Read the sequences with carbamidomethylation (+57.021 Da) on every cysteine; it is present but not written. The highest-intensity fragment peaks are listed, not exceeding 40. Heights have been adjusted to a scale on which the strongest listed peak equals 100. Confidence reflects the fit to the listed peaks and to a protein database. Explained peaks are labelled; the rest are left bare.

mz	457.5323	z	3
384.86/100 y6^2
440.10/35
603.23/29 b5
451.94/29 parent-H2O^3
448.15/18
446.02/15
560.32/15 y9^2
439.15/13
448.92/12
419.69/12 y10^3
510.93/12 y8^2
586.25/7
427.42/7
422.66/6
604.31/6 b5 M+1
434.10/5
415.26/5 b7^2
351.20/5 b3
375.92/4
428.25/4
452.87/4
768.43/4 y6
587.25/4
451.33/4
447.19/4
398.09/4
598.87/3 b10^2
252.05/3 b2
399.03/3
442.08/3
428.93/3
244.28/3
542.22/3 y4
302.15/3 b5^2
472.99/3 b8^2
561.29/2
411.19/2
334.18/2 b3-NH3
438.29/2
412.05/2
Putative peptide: NHVHDPEDHDR (confidence 99%)
Modifications: none | Elemental formula: C55H79N21O21 | Calculated monoisotopic mass: 1369.5759 Da | Precursor error: -0.6 ppm | Bonds covered: 7 of 10 | Residues whose order the peaks leave open: H4-D5, P6-E7, H9-D10

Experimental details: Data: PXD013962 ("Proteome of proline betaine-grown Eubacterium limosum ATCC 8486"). This one is from Eubacterium limosum. Experimental condition: strain: ATCC 8486; material: cells; medium: defined medium with 50 mM proline betaine; treatment: growth substrate proline betaine. Digestion protease: trypsin. The spectra were recorded on Orbitrap Fusion. Expect fragment mass errors of up to 0.5 m/z.